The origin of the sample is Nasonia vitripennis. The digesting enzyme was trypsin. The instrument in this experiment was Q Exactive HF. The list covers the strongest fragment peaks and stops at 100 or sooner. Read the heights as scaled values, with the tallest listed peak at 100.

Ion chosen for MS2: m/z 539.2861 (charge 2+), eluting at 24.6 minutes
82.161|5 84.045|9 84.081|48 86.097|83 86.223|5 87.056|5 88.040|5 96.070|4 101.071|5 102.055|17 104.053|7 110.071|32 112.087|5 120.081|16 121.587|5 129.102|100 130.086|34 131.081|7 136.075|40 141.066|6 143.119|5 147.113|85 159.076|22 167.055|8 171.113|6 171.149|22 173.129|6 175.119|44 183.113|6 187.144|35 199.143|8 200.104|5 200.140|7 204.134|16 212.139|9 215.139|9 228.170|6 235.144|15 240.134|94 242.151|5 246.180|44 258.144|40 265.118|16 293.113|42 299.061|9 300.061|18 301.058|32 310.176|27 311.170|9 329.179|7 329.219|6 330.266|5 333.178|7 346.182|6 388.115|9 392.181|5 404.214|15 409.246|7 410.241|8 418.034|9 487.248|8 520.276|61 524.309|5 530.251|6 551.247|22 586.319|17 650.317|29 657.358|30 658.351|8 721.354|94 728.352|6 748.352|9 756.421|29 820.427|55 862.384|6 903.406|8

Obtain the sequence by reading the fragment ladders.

Precursor m/z = 539.2861, charge = 2+, neutral mass = 1076.558 Da.

y ladder as read from the C-terminus, with water plus a proton (19.018) as the base:
y1 147.113: +128.095 = K
y2 204.134: +57.021 = G
y3 333.178: +129.044 = E
y4 404.214: +71.036 = A
y5 551.247: +147.033 = M(+15.99)
y6 650.317: +99.070 = V
y7 721.354: +71.037 = A
y8 820.427: +99.073 = V
What is left from the last y ion to MH+: 257.14 = possibly E + K, or R + T

b ladder, starting at 1.007 for a proton, read from the N-terminus:
b2 159.076: +158.069 = possibly A + S, or G + T
b3 258.144: +99.068 = V

Reading, N- to C-terminus: (158.069 Da)VVAVM[Oxidation]AEGK (unresolved stretches are given as masses).

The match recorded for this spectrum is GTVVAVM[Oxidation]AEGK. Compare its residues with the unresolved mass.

Gap 158.069 -> GT (158.069)
The whole peptide comes to 1076.554 Da, against 1076.558 measured.

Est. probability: 99%
Annotated peaks:
Imm-E-H2O: 84.05
Imm-K-NH3: 84.08
Imm-E: 102.06
Imm-M: 104.05
y1-H2O: 129.10
y1-NH3: 130.09
a2: 131.08
b2-H2O: 141.07
y1: 147.11
b2: 159.08
y2: 204.13
b3-H2O: 240.13
b3: 258.14
y3: 333.18
y4: 404.21
b5-H2O: 410.24
y5-CH4SO: 487.25
y5: 551.25
y6-CH4SO: 586.32
y6: 650.32
y7-CH4SO: 657.36
y7: 721.35
y8-CH4SO: 756.42
y8: 820.43